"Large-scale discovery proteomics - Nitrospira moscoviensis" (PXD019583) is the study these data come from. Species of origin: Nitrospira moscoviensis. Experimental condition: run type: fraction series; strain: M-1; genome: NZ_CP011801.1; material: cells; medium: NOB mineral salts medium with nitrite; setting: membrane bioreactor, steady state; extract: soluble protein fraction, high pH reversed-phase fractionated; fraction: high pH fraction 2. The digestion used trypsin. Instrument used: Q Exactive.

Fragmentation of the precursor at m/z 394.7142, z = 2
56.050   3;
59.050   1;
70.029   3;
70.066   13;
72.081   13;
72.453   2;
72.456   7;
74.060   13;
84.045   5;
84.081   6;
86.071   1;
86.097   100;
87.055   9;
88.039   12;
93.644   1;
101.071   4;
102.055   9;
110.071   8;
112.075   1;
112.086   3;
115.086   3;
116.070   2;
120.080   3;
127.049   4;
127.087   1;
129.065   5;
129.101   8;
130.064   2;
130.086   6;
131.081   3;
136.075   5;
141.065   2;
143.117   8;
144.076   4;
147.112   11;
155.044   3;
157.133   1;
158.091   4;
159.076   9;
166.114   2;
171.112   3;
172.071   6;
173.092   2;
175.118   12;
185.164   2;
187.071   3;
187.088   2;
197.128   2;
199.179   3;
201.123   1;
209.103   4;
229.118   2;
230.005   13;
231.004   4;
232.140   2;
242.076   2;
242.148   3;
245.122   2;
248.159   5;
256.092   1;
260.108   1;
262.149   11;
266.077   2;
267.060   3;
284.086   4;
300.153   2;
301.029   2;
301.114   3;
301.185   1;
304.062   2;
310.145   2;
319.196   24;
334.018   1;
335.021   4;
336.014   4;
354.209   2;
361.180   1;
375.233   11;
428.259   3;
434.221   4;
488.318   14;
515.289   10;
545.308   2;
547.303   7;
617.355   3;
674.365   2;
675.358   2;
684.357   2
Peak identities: 175.118 (y1 +R) | 262.149 (y2 +S) | 375.233 (y3 +L) | 488.318 (y4 +L) | 617.355 (y5 +E) | 172.071 (b2 +NG) | 301.114 (b3 +E) | 158.091 (y1-NH3) | 245.122 (y2-NH3) | 155.044 (b2-NH3) | 284.086 (b3-NH3) | 87.055 (a1) | 144.076 (a2) | 300.153 (internal GEL) | 84.045 (imm E-H2O) | 86.097 (imm L/I) | 102.055 (imm E) | 112.086 (imm R-NH3)
Leading candidate: NGELLSR
Conf.: 0.99
Chemical formula: C32H57N11O12; Calculated mass: 787.4188 Da; Bond coverage: 5 of 6; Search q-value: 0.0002; Protein match: DUF5615 domain-containing protein (NITMOv2_1416, A0A0K2GA65); Protein's organism: Nitrospira moscoviensis; Precursor neutral mass: 787.414 Da; Order not fixed by the main ion series: N1-G2